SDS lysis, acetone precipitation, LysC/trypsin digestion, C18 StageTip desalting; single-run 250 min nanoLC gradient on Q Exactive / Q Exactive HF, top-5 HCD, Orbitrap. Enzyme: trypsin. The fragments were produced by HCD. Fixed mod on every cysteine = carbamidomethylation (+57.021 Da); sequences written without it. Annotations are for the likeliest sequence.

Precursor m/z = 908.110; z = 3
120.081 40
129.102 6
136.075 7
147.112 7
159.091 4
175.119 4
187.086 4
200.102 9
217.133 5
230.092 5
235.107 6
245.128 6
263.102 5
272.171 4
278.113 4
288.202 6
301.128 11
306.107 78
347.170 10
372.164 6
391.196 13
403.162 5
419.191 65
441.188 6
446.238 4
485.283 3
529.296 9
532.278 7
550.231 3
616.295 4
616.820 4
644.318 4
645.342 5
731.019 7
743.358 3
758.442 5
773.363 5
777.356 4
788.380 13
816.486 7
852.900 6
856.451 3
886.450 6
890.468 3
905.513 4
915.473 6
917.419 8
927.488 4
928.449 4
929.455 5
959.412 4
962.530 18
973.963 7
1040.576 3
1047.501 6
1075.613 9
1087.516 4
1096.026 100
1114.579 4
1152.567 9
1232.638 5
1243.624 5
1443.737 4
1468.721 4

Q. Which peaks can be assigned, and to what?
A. 175.12: y1; 272.17: y2; 816.49: y6; 1232.64: y10; 616.82: y10 2+; 788.38: y13 2+; 852.90: y14 2+; 917.42: y15 2+; 973.96: y16 2+; 1047.50: y17 2+; 1096.03: y18 2+; 1152.57: y19 2+; 306.11: b2; 419.19: b3; 532.28: b4; 1087.52: y18-NH3 2+; 278.11: a2; 391.20: a3; 217.13: internal PF-CO; 245.13: internal PF; 616.30: internal PFLEE; 120.08: immonium F

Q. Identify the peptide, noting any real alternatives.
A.
* [Carbamyl]-DFLLPFLEEPMDTEADLQFRPR, probability 0.99